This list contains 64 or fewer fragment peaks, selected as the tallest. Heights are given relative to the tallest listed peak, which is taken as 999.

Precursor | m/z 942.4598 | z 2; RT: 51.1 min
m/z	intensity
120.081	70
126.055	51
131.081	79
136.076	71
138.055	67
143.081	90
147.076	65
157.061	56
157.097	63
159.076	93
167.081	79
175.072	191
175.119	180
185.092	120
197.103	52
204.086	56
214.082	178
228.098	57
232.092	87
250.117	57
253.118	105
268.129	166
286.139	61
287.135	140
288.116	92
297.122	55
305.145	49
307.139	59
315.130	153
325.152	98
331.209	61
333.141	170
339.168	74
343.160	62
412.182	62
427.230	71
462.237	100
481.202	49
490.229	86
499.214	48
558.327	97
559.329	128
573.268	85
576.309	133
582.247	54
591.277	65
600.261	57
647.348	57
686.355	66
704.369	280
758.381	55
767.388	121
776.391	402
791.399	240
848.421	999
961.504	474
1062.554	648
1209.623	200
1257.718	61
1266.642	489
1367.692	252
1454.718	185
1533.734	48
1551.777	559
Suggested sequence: SSGTPSTGFTLGSGAGSTGVR
Probability: 99%
Not ruled out: nothing close
Mods: none | Formula: C77H126N24O31 | Error: +1.6 ppm | Explained intensity: 80% | Cleavages seen: 16 of 20 | Protein: Lamin-C (LamC, Q03427) | Location: 594-614 | Species: Drosophila melanogaster | Observed mass: 1882.905 Da | Order not fixed by the main ion series: G16-T18, G19-V20
Interpreted peaks:
m/z 120.081: imm. F
m/z 131.081: internal GT-CO
m/z 147.076: a2
m/z 157.061: b2-H2O
m/z 157.097: internal GV
m/z 159.076: internal GT
m/z 167.081: internal PS-H2O
m/z 175.072: b2
m/z 175.119: y1
m/z 185.092: internal PS
m/z 214.082: b3-H2O
m/z 232.092: b3
m/z 268.129: internal TPS-H2O
m/z 286.139: internal TPS
m/z 305.145: a4
m/z 315.130: b4-H2O
m/z 331.209: y3
m/z 333.141: b4
m/z 343.160: internal SGTP
m/z 412.182: b5-H2O
m/z 490.229: internal PSTGF
m/z 499.214: b6-H2O
m/z 576.309: y6
m/z 591.277: internal PSTGFT
m/z 600.261: b7-H2O
m/z 647.348: y7
m/z 686.355: y8-H2O
m/z 704.369: y8
m/z 767.388: y17-H2O(2+)
m/z 776.391: y17(2+)
m/z 791.399: y9
m/z 848.421: y10
m/z 961.504: y11
m/z 1062.554: y12
m/z 1209.623: y13
m/z 1266.642: y14
m/z 1367.692: y15
m/z 1454.718: y16
m/z 1551.777: y17

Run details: Material from Drosophila melanogaster was analysed. Proteins were digested with trypsin. MS2 spectra: HCD, acquired on Q Exactive.